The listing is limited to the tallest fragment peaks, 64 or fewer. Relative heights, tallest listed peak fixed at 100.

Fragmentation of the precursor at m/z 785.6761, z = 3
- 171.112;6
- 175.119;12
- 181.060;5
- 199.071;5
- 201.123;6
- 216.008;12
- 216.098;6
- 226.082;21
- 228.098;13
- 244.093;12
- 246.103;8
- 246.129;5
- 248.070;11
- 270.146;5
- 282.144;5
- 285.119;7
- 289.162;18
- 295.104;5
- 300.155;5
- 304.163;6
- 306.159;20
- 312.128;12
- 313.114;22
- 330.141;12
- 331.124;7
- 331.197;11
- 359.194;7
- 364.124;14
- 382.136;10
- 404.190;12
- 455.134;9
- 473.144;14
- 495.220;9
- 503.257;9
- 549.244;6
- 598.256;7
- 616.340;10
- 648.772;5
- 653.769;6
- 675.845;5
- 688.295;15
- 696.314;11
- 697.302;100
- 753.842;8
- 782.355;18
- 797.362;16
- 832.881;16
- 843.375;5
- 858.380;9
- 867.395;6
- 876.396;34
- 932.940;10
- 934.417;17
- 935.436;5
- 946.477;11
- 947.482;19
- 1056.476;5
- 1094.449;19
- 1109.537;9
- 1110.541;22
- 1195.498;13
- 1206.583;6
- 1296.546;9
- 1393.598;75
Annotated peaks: int GL 171.112, y1 175.119, int LS 201.123, a2 216.098, b2-H2O 226.082, b2 244.093, int SC[+57.0215] 248.070, int PTT-H2O 282.144, int PTT 300.155, y2 306.159, b3-H2O 313.114, b3 331.124, int LSTG 359.194, b4-H2O 473.144, y4 549.244, y9²⁺ 598.256, y10²⁺ 648.772, y11-H2O²⁺ 688.295, y5 696.314, y11²⁺ 697.302, y12²⁺ 753.842, y13²⁺ 782.355, y6 797.362, y14²⁺ 832.881, y15-H2O²⁺ 867.395, y15²⁺ 876.396, y16²⁺ 932.940, y7 934.417, y18²⁺ 1056.476, y8 1094.449, y9 1195.498, y10 1296.546, y11 1393.598
Assignment: ENSC[+57.0215]LSTGLPTTC[+57.0215]HTFNEMR
Match probability: 99%
Formula: C95H151N29O35S3 | Monoisotopic mass: 2354.0090 Da | Precursor mass error: -1.1 ppm | Intensity explained: 65% | Precursor neutral mass: 2354.006 Da | Order not fixed by the main ion series: E1-N2, N17-E18
Likely interfering peptide: GVSSQYC[+57.0215]GLLVDNR/2 at m/z 784.38, with y2 289.162, y3 404.190, y4 503.257, y5 616.340, y8 946.477, y9 1109.537

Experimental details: The origin of the sample is Giardia duodenalis assemblage B. Trophozoite pellets lysed in 8 M urea, reduced, alkylated, acetone precipitated, trypsin digested; 500 ng injected in triplicate on EASY-nLC 1000 C18 60 min gradient, Q Exactive HF, top-15 data-dependent acquisition. Recorded for this sample: strain: WBC6; material: trophozoites; genotype: wild type (untransfected); medium: modified TYI-S-33. Digestion was done with trypsin. The instrument was Q Exactive HF, and the fragmentation method was HCD.